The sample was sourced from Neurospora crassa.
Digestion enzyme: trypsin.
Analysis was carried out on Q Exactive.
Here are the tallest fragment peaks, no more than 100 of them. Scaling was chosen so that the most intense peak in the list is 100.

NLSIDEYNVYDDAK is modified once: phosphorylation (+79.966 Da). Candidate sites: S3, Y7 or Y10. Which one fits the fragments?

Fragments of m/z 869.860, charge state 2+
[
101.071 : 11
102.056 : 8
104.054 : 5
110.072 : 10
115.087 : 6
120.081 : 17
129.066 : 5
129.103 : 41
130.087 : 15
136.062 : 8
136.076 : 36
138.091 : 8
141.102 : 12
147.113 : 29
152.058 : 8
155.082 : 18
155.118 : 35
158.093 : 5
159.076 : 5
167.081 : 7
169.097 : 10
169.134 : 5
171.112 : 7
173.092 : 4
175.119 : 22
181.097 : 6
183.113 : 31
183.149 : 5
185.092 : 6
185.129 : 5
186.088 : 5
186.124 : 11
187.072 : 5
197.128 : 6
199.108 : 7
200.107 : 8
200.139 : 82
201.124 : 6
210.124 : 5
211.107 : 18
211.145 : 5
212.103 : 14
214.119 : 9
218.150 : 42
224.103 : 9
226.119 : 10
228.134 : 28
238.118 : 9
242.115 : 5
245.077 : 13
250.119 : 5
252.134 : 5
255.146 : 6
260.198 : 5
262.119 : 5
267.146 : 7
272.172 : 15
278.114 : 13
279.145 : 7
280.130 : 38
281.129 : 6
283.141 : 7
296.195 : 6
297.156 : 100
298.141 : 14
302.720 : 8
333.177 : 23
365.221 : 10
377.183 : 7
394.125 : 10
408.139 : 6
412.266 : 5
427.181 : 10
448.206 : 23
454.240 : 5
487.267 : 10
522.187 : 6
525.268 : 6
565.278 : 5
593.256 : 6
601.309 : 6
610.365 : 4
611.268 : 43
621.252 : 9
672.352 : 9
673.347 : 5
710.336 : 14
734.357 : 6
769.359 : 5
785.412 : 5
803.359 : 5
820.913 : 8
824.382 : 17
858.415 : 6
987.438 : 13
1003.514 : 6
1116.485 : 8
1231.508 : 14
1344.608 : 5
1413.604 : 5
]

The site turns out to be S3: NLS[Phospho]IDEYNVYDDAK. The ions y8 at 987.438, y9 at 1116.485 and y10 at 1231.508 fit S3 and not Y7. Take y5 at 611.268, y6 at 710.336 and y7 at 824.382: this evidence fits S3 and not Y10.

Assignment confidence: near certain, 99%
Marked peaks: 147.113 [y1]; 218.150 [y2]; 333.177 [y3]; 448.206 [y4]; 611.268 [y5]; 710.336 [y6]; 824.382 [y7]; 987.438 [y8]; 1116.485 [y9]; 1231.508 [y10]; 1344.608 [y11]; 228.134 [b2]; 129.103 [y1-H2O]; 130.087 [y1-NH3]; 201.124 [y2-NH3]; 593.256 [y5-H2O]; 210.124 [b2-H2O]; 211.107 [b2-NH3]; 297.156 [b3-H3PO4]; 525.268 [b5-H3PO4]; 200.139 [a2]; 159.076 [internal DA-CO]; 186.124 [internal NV-CO]; 187.072 [internal DA]; 214.119 [internal NV]; 245.077 [internal DE]; 250.119 [internal YN-CO]; 278.114 [internal YN]; 377.183 [internal YNV]; 394.125 [internal YDD]; 408.139 [internal DEY]; 522.187 [internal DEYN]; 102.056 [imm. E]; 136.076 [imm. Y]